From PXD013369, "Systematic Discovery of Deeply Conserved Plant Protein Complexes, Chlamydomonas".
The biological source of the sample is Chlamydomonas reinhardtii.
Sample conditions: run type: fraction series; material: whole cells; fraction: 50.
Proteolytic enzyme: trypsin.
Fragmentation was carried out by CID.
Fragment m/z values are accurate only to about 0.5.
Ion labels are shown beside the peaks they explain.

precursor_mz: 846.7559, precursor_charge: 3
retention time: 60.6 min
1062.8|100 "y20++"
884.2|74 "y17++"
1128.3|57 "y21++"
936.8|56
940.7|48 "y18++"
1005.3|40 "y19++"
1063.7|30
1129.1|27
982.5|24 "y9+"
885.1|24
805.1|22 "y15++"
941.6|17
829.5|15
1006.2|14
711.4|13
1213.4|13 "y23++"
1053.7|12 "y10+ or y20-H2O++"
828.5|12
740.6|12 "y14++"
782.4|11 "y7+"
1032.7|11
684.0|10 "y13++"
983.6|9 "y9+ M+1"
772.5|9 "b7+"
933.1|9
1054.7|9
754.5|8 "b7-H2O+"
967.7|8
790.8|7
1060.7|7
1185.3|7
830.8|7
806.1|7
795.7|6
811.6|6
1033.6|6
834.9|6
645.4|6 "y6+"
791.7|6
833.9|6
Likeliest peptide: LGLMDELSAELAELAEAHAAAQER
ID confidence: 99%
Modified residues: none
Molecular formula: C107H176N30O39S
Explained intensity: 59%
Bond coverage: 12 of 23
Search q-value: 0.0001
Protein's organism: Chlamydomonas reinhardtii
Neutral mass: 2537.246 Da